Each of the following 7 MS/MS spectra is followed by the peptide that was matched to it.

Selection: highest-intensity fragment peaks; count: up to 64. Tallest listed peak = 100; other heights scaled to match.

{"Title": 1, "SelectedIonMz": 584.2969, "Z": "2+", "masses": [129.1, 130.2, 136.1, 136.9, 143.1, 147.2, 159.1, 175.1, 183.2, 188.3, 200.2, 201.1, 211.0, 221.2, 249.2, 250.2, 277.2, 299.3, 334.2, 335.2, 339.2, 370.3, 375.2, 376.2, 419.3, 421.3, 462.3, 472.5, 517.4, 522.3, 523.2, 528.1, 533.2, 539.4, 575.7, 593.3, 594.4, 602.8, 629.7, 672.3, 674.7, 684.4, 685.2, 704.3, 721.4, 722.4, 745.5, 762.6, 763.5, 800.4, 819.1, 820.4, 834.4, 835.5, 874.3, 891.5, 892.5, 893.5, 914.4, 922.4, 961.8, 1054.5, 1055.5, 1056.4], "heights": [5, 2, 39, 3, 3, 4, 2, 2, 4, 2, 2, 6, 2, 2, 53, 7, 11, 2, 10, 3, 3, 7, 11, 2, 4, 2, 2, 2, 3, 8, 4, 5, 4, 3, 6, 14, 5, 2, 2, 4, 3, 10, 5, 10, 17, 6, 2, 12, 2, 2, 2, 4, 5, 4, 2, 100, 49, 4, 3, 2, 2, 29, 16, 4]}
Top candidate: LYGIQAFC[+125.0477]K
Certainty: 0.90
Source protein: GrpE protein homolog 1, mitochondrial (GRPEL1, Q9HAV7)
Location: 101-109
Peak identities: 891.5 -> y7, 249.2 -> a2, 892.5 -> y7 isotope, 136.1 -> Imm-Y, 1054.5 -> y8, 721.4 -> y5, 1055.5 -> y8 isotope, 593.3 -> y4, 277.2 -> b2, 375.2 -> y2, 334.2 -> b3, 704.3 -> y5-NH3, 522.3 -> y3, 722.4 -> y5 isotope, 129.1 -> y1-H2O, 834.4 -> y6, 594.4 -> y4 isotope, 147.2 -> y1, 523.2 -> y3 isotope, 419.3 -> a4, 376.2 -> y2 isotope

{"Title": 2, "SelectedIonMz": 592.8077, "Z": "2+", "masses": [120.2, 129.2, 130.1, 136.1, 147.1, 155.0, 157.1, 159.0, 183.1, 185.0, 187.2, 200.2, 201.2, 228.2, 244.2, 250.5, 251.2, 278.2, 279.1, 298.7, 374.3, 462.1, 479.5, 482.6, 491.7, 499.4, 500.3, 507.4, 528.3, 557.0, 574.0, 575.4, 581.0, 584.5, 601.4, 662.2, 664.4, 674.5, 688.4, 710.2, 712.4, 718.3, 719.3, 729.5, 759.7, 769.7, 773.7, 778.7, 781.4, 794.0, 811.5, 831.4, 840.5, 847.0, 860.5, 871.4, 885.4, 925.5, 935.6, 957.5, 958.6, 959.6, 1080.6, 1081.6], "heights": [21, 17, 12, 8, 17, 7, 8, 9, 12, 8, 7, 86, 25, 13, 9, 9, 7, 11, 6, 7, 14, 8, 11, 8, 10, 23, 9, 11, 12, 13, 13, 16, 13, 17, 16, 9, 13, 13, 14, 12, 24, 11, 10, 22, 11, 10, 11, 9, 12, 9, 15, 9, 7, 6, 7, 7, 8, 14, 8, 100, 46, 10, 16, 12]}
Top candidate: NIC[+125.0477]QQVNIK
Certainty: 0.90
Source protein: Eukaryotic translation initiation factor 3 subunit A (EIF3A, Q14152)
Location: 76-84
Peak identities: 957.5 -> y7, 200.2 -> a2, 958.6 -> y7 isotope, 712.4 -> b5 or y6-NH3, 729.5 -> y6, 129.2 -> y1-H2O, 147.1 -> y1, 601.4 -> y5, 811.5 -> b6, 374.3 -> y3, 925.5 -> b7, 228.2 -> b2, 479.5 -> y7++

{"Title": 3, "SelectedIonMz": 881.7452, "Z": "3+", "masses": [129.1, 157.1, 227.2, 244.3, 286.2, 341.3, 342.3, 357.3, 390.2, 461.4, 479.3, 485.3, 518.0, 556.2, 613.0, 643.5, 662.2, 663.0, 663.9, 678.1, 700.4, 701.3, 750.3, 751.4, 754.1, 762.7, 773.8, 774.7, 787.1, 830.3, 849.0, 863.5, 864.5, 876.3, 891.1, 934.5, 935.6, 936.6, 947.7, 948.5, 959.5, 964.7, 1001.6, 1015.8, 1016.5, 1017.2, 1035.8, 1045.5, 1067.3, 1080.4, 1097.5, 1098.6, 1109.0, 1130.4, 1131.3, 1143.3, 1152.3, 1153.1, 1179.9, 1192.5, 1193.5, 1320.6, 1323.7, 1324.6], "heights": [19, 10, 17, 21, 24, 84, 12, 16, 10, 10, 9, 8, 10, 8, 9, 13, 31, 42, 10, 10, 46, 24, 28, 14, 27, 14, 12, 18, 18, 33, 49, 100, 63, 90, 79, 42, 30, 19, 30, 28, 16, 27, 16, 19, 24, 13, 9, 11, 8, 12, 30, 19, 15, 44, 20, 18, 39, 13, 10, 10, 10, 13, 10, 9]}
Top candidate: VGEVC[+125.0477]HITC[+125.0477]KPEYAYGSAGSPPK
Certainty: 0.90
Source protein: Peptidyl-prolyl cis-trans isomerase FKBP4 (FKBP4, Q02790)
Location: 99-121
Peak identities: 863.5 -> y9 or b7, 341.3 -> y3, 891.1 -> y16++ or b14++, 849.0 -> y22+++, 700.4 -> y8, 1130.4 -> y19++, 934.5 -> y10, 1152.3 -> b20++, 662.2 -> y13++, 1097.5 -> y11, 935.6 -> y10 isotope, 947.7 -> y17++, 750.3 -> b6, 964.7 -> b8, 286.2 -> b3, 701.3 -> y8 isotope, 244.3 -> y2, 1098.6 -> y11 isotope, 129.1 -> a2 or y1-H2O, 1143.3 -> b20-H2O++, 787.1 -> y20+++, 227.2 -> y2-NH3, 357.3 -> a4, 751.4 -> b6 isotope, 1320.6 -> b10, 643.5 -> y7, 1080.4 -> b18++ or y11-NH3, 773.8 -> b12++, 1179.9 -> y20++, 157.1 -> b2, 1323.7 -> y13, 1324.6 -> y13 isotope, 556.2 -> y6, 485.3 -> y5

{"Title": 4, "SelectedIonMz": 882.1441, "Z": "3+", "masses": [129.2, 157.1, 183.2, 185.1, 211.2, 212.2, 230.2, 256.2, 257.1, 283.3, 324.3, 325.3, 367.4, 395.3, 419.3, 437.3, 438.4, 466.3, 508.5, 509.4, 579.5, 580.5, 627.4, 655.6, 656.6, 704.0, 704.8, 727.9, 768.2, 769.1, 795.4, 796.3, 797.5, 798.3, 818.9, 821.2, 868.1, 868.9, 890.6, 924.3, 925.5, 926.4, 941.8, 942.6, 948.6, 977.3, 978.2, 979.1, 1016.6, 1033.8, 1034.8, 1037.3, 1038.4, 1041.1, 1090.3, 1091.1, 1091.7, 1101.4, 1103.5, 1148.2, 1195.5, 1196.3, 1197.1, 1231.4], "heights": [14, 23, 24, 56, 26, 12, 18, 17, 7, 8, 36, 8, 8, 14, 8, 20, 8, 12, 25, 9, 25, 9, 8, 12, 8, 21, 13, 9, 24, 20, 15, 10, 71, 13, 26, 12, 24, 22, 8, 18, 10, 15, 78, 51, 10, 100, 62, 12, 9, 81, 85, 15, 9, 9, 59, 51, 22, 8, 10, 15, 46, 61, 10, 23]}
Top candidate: ALAPLLLAFVTKPNSALESC[+125.0477]SFAR
Certainty: 0.90
Source protein: Ran GTPase-activating protein 1 (RANGAP1, P46060)
Location: 554-577
Peak identities: 977.3 -> y17++, 1033.8 -> y18++, 941.8 -> y16++, 797.5 -> y21+++, 1090.3 -> y19++, 185.1 -> b2, 1195.5 -> y10, 579.5 -> b6, 768.2 -> y13++, 868.1 -> y15++, 157.1 -> a2 or y1-H2O, 704.0 -> y12++, 924.3 -> y7, 256.2 -> b3, 795.4 -> y6, 1037.3 -> y8, 655.6 -> y11++, 466.3 -> b5, 796.3 -> y6 isotope, 1038.4 -> y8 isotope, 580.5 -> b6 isotope

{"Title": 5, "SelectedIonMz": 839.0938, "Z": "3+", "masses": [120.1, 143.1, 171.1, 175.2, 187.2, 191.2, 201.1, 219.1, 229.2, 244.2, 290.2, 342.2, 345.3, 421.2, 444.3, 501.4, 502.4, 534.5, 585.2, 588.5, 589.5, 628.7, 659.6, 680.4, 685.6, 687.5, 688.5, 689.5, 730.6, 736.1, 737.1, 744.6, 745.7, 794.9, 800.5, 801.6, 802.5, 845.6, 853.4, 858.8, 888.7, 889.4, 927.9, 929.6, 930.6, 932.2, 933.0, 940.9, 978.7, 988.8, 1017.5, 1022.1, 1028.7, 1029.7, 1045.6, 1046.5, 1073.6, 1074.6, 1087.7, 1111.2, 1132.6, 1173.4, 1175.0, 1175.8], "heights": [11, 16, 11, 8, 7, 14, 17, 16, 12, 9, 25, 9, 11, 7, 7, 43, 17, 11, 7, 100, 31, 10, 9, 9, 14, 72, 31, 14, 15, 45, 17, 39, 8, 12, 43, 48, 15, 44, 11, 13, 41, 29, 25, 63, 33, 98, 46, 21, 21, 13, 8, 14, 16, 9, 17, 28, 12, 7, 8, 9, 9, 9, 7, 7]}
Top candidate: AVC[+125.0477]GFHLGYLDGEVELVSGVVAR
Certainty: 0.90
Source protein: Synaptic vesicle membrane protein VAT-1 homolog (VAT1, Q99536)
Location: 322-344
Peak identities: 588.5 -> y6, 687.5 -> y7, 929.6 -> y9, 501.4 -> y5, 800.5 -> y8, 888.7 -> y17++, 744.6 -> b13++, 930.6 -> y9 isotope, 589.5 -> y6 isotope, 688.5 -> y7 isotope, 502.4 -> y5 isotope, 143.1 -> a2, 1028.7 -> y10, 858.8 -> b15++, 1073.6 -> b9, 853.4 -> b7, 345.3 -> y3, 171.1 -> b2, 120.1 -> Imm-F, 1173.4 -> y21++, 1029.7 -> y10 isotope, 175.2 -> y1, 444.3 -> y4, 585.2 -> b5-H2O, 1074.6 -> b9 isotope

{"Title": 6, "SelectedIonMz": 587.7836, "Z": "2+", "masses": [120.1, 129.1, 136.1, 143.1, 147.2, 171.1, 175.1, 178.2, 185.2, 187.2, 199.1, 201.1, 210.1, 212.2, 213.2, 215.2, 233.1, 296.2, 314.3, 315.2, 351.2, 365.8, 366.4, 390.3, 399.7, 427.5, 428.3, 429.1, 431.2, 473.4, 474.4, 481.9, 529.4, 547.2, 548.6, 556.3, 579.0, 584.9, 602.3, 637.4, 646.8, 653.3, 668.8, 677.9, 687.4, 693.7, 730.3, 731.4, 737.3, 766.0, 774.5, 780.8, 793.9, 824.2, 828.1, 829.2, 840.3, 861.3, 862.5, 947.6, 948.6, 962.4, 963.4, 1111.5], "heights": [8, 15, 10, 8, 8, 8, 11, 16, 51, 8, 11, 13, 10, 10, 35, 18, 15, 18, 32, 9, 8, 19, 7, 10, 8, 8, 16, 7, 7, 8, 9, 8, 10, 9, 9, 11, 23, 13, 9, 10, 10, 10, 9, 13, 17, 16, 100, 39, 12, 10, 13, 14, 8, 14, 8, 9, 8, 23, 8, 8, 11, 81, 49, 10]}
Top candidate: VLTMPETC[+125.0477]R
Certainty: 0.90
Source protein: 26S proteasome non-ATPase regulatory subunit 1 (PSMD1, Q99460)
Location: 891-899
Peak identities: 730.3 -> y5, 962.4 -> y7, 185.2 -> a2, 963.4 -> y7 isotope, 731.4 -> y5 isotope, 213.2 -> b2, 314.3 -> b3, 579.0 -> prec-H2O++, 861.3 -> y6, 365.8 -> y5++, 296.2 -> b3-H2O, 175.1 -> y1, 653.3 -> b6-H2O, 481.9 -> y7++, 862.5 -> y6 isotope, 431.2 -> y6++

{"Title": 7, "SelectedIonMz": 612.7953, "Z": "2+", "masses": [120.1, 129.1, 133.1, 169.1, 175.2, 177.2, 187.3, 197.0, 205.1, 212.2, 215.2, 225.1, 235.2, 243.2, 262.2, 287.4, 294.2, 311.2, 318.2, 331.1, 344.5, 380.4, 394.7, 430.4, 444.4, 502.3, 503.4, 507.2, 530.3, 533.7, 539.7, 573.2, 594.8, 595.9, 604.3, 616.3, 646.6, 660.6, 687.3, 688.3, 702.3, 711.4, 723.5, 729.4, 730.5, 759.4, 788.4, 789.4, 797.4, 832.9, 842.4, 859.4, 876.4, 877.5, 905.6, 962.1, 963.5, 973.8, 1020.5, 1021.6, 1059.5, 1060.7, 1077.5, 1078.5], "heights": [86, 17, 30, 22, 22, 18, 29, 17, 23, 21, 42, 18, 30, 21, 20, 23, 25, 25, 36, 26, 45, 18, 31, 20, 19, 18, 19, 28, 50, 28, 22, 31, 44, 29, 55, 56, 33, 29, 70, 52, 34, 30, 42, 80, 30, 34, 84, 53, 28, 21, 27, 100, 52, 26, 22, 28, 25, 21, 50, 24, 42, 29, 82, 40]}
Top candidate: FGGSFLNC[+125.0477]VR
Certainty: 0.90
Source protein: Queuosine 5'-phosphate N-glycosylase/hydrolase (QNG1, Q5T6V5)
Location: 163-172
Peak identities: 1077.5 -> y9, 729.4 -> y5, 616.3 -> y4, 876.4 -> y6, 1020.5 -> y8, 1078.5 -> y9 isotope, 730.5 -> y5 isotope, 711.4 -> y5-H2O, 877.5 -> y6 isotope, 331.1 -> b4-H2O, 963.5 -> y7, 1021.6 -> y8 isotope, 205.1 -> b2, 175.2 -> y1, 262.2 -> b3, 177.2 -> a2, 502.3 -> y3

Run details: Organism of origin: Homo sapiens. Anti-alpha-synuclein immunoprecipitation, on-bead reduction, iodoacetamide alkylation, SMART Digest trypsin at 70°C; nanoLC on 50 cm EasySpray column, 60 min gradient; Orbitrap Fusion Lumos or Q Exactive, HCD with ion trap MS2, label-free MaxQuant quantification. The peptides come from proteins digested with trypsin. Fragments were measured at unit resolution, so match them within 0.5 m/z.